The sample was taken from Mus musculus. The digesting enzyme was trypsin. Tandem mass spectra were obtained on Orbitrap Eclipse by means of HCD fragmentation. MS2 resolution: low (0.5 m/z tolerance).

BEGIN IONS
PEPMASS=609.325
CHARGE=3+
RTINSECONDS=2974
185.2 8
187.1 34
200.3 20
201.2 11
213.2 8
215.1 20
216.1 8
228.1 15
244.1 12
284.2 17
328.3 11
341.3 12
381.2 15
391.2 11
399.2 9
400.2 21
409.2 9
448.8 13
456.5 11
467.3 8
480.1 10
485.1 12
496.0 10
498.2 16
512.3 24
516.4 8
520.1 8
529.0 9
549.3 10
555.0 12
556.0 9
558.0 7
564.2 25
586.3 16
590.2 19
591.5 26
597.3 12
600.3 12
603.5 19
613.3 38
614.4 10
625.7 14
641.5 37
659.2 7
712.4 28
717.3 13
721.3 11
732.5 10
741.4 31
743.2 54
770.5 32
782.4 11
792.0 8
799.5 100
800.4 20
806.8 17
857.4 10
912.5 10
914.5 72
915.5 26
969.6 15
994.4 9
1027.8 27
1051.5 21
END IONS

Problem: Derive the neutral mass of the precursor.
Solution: The expression (m/z − 1.00728) × 3 evaluates to 1824.953 Da.

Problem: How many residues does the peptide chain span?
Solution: 16 residues long.

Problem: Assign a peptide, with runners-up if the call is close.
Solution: RELLEESGLSVDTLHK (99%)

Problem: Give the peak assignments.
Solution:
200.3  b3++
284.2  y2+
381.2  b3-H2O+
399.2  b3+
400.2  y7++
498.2  y4+
512.3  b4+
529.0  y10++
558.0  b10++
603.5  p-H2O+++
613.3  y5+
614.4  y5+ 13C
641.5  b5+
712.4  y6+
770.5  b6+
799.5  y7+
800.4  y7+ 13C
857.4  b7+
912.5  y8+
914.5  b8+
915.5  b8+ 13C
969.6  y9+

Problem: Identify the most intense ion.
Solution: m/z 799.5 represents y7+, namely the last 7 residues (SVDTLHK), charge 1+.